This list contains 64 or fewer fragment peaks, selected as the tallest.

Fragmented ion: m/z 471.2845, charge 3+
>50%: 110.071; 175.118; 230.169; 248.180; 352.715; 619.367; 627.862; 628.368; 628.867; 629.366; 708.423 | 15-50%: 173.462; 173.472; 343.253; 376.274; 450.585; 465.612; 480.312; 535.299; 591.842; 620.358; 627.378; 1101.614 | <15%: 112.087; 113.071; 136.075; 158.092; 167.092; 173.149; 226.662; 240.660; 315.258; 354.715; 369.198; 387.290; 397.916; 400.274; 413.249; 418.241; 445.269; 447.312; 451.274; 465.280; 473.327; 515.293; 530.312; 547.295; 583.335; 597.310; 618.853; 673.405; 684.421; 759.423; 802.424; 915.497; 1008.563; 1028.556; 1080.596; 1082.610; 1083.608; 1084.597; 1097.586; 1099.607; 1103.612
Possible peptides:
1. [TMT6plex]-LHLDK[TMT6plex]D[Carbamidomethyl]R (moderate)
Observed mass: 1410.832 Da
Explained peaks: 110.071 is immonium H | 112.087 is immonium R-NH3 | 158.092 is y1-NH3 | 175.118 is y1 | 230.169 is tag ion | 240.660 is b2^2 | 315.258 is a1 | 343.253 is b1 | 352.715 is y3^2 | 354.715 is b4^2 | 465.280 is parent-H2O^3 | 465.612 is parent-NH3^3 | 480.312 is b2 | 535.299 is y6^2 | 619.367 is b6^2 | 708.423 is b4 | 802.424 is y4-NH3

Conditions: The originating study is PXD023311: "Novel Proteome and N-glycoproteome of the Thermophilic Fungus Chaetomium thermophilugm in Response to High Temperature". Species of origin: Thermochaetoides thermophila. Recorded for this sample: strain: CGMCC 3.17990; material: mycelium; medium: CCM medium; time: 3 days growth; temperature: 30, 50 and 55 °C mixed in one TMT set; fraction: 7. Digestion protease: trypsin. Setup: Q Exactive Plus, HCD.